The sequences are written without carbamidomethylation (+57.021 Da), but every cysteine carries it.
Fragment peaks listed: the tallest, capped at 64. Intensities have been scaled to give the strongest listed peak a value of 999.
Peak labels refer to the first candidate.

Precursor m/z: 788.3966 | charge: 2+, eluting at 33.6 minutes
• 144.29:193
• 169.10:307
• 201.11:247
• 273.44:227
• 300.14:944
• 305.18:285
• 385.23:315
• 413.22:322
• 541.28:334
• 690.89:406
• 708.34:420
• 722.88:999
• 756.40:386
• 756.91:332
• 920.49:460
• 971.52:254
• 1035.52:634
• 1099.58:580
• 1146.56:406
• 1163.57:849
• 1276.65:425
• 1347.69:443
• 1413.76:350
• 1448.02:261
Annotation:
mz,ion
722.88,y13^2
300.14,b3
1163.57,y10
1035.52,y9
1099.58,y10-64
920.49,y8
1347.69,y12
1276.65,y11
708.34,y6
1146.56,y10-17
756.40,prec-64^2
541.28,b5
413.22,b4
385.23,a4
169.10,int PA
305.18,y3
971.52,y9-64
201.11,a2
Ranked matches:
#1 MPAIQDLVQQM(+15.99)TGK (confidence 99%)
PTMs: oxidation on M11
Chemical formula: C66H114N18O22S2
Monoisotopic mass: 1574.7796 Da
Intensity explained: 83%
Backbone bonds with an ion: 8 of 13
From protein: Chaperone protein DnaK (dnaK, A0A0D8FY77)
Location: 318-331
Taxon: Ferrimicrobium acidiphilum
Observed mass: 1574.779 Da
Stretches of unproven order: L7-V8, Q9-M11, T12-K14

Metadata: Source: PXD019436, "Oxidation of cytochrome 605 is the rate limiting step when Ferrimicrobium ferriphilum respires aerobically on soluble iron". The sample originates from Ferrimicrobium acidiphilum DSM 19497. Conditions of this sample: strain: DSM 19497; material: cells. The proteins underwent trypsin digestion. The peptide ions were fragmented by HCD; the mass spectrometer was Orbitrap Fusion.